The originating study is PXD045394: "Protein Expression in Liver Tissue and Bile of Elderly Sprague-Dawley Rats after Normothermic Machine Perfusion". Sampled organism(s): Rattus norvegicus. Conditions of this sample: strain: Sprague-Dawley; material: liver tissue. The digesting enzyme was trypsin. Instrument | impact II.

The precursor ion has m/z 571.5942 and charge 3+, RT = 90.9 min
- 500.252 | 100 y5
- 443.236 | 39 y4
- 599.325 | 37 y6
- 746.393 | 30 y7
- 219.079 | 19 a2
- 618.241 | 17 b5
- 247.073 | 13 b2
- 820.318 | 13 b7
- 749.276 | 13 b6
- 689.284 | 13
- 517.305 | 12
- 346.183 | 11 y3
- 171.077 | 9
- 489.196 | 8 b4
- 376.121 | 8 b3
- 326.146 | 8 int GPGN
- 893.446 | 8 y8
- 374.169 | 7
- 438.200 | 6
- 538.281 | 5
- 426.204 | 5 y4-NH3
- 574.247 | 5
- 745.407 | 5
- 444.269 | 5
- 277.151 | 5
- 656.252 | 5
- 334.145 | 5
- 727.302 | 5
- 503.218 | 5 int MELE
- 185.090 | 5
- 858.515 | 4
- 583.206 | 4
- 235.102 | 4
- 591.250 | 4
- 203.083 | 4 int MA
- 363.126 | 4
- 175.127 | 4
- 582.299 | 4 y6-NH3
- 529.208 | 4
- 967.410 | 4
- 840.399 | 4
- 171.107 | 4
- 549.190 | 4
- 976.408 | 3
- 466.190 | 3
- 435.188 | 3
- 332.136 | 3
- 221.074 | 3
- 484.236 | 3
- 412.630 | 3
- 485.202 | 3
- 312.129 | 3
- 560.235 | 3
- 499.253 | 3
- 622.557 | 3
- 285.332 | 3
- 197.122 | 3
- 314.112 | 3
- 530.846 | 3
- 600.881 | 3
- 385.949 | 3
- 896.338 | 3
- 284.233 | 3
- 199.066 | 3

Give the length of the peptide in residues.
Its length is 15 residues.

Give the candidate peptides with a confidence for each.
{"DMELEMAFFVGPGNR": 0.99}

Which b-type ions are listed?
b2, b3, b4, b5, b6 and b7.